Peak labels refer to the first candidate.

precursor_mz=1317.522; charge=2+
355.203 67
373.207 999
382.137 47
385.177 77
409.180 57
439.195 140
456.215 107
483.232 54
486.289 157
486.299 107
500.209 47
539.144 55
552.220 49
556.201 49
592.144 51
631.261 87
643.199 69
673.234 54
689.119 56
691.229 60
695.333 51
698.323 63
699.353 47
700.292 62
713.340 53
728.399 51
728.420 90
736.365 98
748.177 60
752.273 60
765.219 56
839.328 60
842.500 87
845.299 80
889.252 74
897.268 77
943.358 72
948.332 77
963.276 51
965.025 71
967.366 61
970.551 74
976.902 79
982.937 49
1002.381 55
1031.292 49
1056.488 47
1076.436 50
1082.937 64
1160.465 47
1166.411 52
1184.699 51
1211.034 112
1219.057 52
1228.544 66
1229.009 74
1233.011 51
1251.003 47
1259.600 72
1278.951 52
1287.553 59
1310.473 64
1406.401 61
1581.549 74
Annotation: 373.21 [y3+], 486.29 [y4+], 728.42 [y6+], 970.55 [y8+], 736.37 [y12++], 385.18 [b4+], 456.22 [b5+], 700.29 [b7+], 1406.40 [b12+], 355.20 [y3-H2O+], 1076.44 [y18-H3PO4++], 1233.01 [y21-H3PO4++], 439.20 [b5-NH3+]
Top candidate: AQGQADES[Phospho]S[Phospho]ENEEEEIELIPEK
Confidence: 90%
Mods: phosphorylation on S8 and phosphorylation on S9; Molecular formula: C101H162N26O52P2; Theoretical neutral mass: 2633.0307 Da; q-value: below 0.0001; Taxon: Homo sapiens; Precursor neutral mass: 2633.029 Da

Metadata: The biological source of the sample is Homo sapiens. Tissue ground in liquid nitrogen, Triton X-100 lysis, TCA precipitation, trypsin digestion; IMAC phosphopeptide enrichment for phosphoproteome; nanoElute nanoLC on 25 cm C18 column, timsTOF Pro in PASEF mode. The peptides come from proteins digested with trypsin.